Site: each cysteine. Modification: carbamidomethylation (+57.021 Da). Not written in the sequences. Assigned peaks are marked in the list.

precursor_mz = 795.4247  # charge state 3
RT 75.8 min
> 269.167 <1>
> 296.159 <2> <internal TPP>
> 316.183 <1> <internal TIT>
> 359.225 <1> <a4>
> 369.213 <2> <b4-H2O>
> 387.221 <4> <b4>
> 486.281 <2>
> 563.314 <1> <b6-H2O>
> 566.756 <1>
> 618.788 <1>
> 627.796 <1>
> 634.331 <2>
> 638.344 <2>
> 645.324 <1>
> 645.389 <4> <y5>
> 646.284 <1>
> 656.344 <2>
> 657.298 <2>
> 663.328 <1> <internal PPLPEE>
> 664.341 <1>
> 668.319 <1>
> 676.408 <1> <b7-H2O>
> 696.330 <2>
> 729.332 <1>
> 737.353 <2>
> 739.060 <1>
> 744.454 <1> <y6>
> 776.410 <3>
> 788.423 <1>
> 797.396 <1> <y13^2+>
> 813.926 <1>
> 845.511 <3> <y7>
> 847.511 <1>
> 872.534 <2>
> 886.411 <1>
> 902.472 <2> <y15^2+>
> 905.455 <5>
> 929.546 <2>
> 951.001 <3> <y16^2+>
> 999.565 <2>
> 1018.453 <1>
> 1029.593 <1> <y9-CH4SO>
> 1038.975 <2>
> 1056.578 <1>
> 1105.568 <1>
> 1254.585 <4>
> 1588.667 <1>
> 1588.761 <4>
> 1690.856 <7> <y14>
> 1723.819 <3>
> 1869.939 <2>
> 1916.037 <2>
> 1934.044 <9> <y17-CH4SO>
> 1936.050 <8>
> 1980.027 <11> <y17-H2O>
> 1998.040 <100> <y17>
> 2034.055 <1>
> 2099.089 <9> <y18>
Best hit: ATITPPLPEEIETM(ox)TVEQLKK, strong
Modified residues: oxidation on M14
Molecular formula: C105H178N24O36S
Theoretical neutral mass: 2383.2556 Da
Precursor mass error: -1.4 ppm
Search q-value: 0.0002
Measured neutral mass: 2383.252 Da
Residues whose order the peaks leave open: A1-I3, E9-M14, E17-K21

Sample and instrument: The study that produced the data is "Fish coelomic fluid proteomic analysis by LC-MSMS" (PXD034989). The peptides result from digestion with trypsin. Instrument of acquisition: timsTOF Pro.